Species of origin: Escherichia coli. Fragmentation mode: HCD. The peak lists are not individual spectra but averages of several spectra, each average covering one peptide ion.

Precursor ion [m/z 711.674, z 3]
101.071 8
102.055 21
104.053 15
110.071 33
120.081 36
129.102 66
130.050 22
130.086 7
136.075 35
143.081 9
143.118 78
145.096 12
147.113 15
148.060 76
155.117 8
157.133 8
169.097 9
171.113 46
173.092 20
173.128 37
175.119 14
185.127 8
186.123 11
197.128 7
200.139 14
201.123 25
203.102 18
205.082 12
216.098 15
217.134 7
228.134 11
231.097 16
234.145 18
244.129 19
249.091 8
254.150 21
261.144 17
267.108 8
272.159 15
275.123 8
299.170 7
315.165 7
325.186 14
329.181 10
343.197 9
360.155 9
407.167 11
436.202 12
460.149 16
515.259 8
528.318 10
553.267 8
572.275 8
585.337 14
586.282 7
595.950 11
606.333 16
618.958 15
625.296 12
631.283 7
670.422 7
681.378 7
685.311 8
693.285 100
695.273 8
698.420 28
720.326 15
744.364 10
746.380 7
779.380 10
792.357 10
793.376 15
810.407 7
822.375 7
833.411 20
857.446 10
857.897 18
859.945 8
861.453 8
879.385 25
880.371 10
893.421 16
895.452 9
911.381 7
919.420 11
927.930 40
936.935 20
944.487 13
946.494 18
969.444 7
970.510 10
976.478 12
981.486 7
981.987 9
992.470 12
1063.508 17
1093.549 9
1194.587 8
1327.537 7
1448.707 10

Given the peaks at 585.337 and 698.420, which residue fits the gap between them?
A difference of 113.083 is observed; it matches leucine or isoleucine (L/I), residue mass 113.084.

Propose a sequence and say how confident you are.
KTNLAGLMDGYFHHEASIE (99%)

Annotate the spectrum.
102.055 = imm E | 104.053 = imm M | 110.071 = imm H | 120.081 = imm F | 130.050 = y1-18 | 136.075 = imm Y | 148.060 = y1 | 254.150 = internal ASI-18 | 261.144 = y2 | 272.159 = internal ASI | 299.170 = internal NLA | 329.181 = internal TNL | 360.155 = internal LMD | 528.318 = b5 | 585.337 = b6 | 670.422 = a7 | 685.311 = y6 | 698.420 = b7 | 793.376 = b14^2 | 822.375 = y7 | 857.897 = b15^2 | 893.421 = b16^2 | 927.930 = b17-18^2 | 936.935 = b17^2 | 944.487 = b9 | 969.444 = y8 | 1448.707 = b13

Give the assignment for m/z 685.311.
m/z 685.311 is due to y6, that is, the last 6 residues (HEASIE), charge 1+.

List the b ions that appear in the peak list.
b5, b6, b7, b9, b13, b14, b15, b16 and b17.

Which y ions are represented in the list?
y1, y2, y6, y7 and y8.

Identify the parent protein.
Formate acetyltransferase 1 (pflB, P09373), residues 683 to 701.